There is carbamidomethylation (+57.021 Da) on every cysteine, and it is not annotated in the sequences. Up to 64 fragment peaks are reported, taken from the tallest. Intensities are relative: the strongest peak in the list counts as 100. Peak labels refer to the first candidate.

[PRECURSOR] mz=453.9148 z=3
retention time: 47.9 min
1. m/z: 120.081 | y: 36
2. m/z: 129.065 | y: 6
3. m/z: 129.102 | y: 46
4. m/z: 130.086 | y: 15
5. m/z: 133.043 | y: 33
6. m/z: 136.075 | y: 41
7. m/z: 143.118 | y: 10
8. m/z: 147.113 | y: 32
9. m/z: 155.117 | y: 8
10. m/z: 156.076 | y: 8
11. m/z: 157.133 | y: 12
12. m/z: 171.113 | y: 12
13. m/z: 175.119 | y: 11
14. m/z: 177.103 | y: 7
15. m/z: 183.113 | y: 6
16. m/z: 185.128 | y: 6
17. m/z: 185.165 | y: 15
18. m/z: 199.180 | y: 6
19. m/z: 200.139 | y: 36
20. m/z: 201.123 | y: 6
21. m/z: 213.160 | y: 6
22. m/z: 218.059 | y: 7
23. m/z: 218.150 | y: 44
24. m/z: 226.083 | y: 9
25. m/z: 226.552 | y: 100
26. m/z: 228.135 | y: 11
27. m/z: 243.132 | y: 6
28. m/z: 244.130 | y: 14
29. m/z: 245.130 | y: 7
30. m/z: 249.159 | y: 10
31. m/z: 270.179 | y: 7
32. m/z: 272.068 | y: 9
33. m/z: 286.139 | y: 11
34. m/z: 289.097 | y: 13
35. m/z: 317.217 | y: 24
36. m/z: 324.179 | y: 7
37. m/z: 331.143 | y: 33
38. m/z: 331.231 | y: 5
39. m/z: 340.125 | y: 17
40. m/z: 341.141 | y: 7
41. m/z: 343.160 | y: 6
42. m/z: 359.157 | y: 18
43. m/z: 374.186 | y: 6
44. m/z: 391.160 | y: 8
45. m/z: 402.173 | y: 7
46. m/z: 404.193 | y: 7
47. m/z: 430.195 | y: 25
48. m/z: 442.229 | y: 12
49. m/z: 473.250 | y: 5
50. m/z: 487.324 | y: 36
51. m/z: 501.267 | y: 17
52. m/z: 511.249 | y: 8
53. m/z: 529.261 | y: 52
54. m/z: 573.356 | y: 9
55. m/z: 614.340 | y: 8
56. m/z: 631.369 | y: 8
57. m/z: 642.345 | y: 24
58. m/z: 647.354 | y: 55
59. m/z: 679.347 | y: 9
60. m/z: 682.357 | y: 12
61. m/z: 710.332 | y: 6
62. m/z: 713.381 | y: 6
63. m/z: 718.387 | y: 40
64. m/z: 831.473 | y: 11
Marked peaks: 147.11 (y1); 218.15 (y2); 317.22 (y3); 487.32 (y5); 647.35 (y6); 324.18 (y6^2+); 718.39 (y7); 831.47 (y8); 244.13 (b2); 359.16 (b3); 430.20 (b4); 529.26 (b5); 642.35 (b6); 713.38 (b7); 129.10 (y1-18); 130.09 (y1-17); 200.14 (y2-18); 201.12 (y2-17); 614.34 (y12-17^2+); 341.14 (b3-18); 511.25 (b5-18); 501.27 (a5); 270.18 (int(GLV)); 286.14 (int(DAV)); 289.10 (int(ACG)); 331.14 (int(CGL)); 133.04 (immonium C(cam))
Top candidate: DKDAVLACGLVAK
Estimated confidence: near certain
Modifications: only the fixed ones
Monoisotopic mass: 1358.7228 Da
Precursor mass error: -0.2 ppm
Bond coverage: 10 of 12
Neutral mass: 1358.723 Da
Order taken from the database: D1-K2, G9-L10

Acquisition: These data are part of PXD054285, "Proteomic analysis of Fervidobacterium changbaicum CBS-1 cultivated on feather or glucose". The sample originates from Fervidobacterium changbaicum. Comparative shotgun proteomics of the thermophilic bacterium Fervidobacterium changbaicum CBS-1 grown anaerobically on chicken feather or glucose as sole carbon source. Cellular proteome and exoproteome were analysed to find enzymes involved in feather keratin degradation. Protein digestion was performed with trypsin. Measured on Orbitrap Exploris 480.